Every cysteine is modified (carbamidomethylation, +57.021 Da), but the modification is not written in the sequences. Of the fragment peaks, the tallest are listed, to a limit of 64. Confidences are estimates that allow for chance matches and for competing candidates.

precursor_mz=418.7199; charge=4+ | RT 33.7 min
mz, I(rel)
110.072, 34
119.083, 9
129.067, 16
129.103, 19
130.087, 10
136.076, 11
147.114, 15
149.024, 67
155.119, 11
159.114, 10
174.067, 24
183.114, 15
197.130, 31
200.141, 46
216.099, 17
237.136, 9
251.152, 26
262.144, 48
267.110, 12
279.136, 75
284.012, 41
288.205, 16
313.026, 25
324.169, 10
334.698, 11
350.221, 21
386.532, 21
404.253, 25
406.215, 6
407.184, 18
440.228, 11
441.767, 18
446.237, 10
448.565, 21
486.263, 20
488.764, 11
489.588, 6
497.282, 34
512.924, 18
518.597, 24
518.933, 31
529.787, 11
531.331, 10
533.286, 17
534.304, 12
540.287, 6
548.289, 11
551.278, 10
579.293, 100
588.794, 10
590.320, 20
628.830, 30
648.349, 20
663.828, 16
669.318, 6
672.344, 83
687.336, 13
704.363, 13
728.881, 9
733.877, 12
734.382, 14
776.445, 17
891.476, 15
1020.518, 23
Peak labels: 279.14 -> y2 +PY, 534.30 -> y4 +RV, 648.35 -> y5 +N, 776.45 -> y6 +K, 891.48 -> y7 +D, 446.24 -> y7++, 1020.52 -> y8 +E, 579.29 -> y9++ +H, 386.53 -> y9+++, 628.83 -> y10++ +V, 672.34 -> y11++ +S, 448.57 -> y11+++, 728.88 -> y12++ +L, 486.26 -> y12+++, 216.10 -> b2 +TN, 663.83 -> y11-NH3++, 497.28 -> b5-H2O, 197.13 -> int. VP, 237.14 -> int. VH, 267.11 -> int. HE, 324.17 -> int. SVH, 110.07 -> immonium H, 136.08 -> immonium Y
Best match: TNLSVHEDKNRVPY
Reliability: 0.99
Precursor mass error: +7.7 ppm
Source protein: Kinesin-1 heavy chain (KIF5B, P33176)
Protein positions: 151-164
Taxon: Homo sapiens
Observed mass: 1670.850 Da
Residues whose order the peaks leave open: T1-N2, R11-V12, P13-Y14

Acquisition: Source species: Homo sapiens. Which fragmentation method? HCD.